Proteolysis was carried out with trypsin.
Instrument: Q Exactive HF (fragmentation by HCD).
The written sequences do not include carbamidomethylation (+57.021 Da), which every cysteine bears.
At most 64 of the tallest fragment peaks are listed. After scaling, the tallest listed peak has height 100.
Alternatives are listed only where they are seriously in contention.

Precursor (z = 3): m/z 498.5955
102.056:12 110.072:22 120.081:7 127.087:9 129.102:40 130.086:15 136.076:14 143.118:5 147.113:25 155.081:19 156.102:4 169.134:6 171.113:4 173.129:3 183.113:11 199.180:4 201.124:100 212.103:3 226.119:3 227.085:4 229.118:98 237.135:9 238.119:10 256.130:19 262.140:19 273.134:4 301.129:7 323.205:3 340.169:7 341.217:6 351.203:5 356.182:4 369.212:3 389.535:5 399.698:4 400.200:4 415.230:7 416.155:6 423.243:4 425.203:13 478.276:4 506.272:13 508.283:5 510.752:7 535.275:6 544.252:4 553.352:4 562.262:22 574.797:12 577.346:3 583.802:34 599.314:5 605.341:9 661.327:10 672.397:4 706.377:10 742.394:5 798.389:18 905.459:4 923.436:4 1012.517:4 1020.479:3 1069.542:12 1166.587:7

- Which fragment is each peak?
  y1 at 147.113; y2 at 262.140; y3 at 425.203; y4 at 562.262; y5 at 661.327; y6 at 798.389; y6++ at 399.698; y8 at 1012.517; y9 at 1069.542; y9++ at 535.275; y10 at 1166.587; y10++ at 583.802; y10+++ at 389.535; b2 at 229.118; y1-H2O at 129.102; y1-NH3 at 130.086; y4-H2O at 544.252; y10-H2O++ at 574.797; a2 at 201.124; internal-PG-CO at 127.087; internal-PG at 155.081; internal-HV at 237.135; internal-PGT-H2O at 238.119; internal-PGT at 256.130; internal-HY-CO at 273.134; internal-HY at 301.129; internal-PGTI at 369.212; internal-VHY at 400.200; internal-HYD at 416.155; internal-PGTIH at 506.272; internal-PGTIHV at 605.341; immonium E at 102.056; immonium H at 110.072; immonium Y at 136.076

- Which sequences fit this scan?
  VEVPGTIHVHYDK, firm, 99%